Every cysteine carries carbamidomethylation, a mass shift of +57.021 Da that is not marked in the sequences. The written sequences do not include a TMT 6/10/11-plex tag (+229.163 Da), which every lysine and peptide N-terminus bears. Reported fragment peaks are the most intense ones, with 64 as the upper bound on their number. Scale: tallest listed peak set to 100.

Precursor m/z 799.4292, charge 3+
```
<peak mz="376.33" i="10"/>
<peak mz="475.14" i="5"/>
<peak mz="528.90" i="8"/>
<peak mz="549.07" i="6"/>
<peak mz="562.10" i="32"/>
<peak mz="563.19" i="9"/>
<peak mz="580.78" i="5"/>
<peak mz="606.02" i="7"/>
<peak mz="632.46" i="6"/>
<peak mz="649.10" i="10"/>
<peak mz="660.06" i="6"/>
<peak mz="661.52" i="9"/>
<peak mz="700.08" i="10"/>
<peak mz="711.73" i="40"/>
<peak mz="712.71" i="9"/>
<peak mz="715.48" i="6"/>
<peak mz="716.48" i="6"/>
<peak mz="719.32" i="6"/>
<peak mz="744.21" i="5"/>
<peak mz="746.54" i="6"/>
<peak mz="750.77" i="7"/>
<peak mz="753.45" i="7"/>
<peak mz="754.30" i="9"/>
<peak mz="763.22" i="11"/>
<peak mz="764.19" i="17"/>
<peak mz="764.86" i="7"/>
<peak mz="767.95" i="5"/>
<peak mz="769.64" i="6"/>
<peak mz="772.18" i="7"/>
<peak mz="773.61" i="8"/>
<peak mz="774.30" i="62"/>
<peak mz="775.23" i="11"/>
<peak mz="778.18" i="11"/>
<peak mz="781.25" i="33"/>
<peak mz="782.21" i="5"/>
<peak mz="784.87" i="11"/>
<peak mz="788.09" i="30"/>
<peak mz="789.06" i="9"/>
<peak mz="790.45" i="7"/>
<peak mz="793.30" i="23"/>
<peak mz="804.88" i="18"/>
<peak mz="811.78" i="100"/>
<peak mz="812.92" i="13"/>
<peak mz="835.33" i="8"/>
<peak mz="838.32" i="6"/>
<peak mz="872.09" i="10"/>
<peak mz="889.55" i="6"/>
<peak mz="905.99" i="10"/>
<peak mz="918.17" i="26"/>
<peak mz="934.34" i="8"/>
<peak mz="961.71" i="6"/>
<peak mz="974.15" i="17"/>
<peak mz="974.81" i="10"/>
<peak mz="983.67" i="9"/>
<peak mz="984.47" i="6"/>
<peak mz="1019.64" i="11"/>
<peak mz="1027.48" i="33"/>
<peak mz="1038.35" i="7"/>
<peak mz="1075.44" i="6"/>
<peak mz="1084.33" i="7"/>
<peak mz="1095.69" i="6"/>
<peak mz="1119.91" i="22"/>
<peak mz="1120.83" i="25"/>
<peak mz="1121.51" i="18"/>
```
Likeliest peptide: ISVGSDADLVIWDPDSVK with a sodium ion in place of a proton (+21.982 Da); the site is not settled (prob. 0.90)
Organism: Mus musculus
Neutral mass: 2395.266 Da
Assignments: [(475.14, "y2"), (549.07, "y7++"), (562.10, "y3"), (563.19, "y3 isotope"), (711.73, "y10++"), (774.30, "y5"), (775.23, "y5 isotope"), (788.09, "b6"), (789.06, "b6 isotope"), (793.30, "precursor-H2O+++"), (804.88, "y12++"), (811.78, "b13++"), (905.99, "y14++"), (918.17, "b15++"), (934.34, "y15++"), (974.15, "b8"), (974.81, "y16-H2O++"), (983.67, "y16++"), (1027.48, "y17++")]

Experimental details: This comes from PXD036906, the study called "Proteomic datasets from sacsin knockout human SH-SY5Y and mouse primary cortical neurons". Taxonomy: Mus musculus. Proteins were cut into peptides with trypsin. Fragmentation | CID. MS2 resolution: low (0.5 m/z tolerance).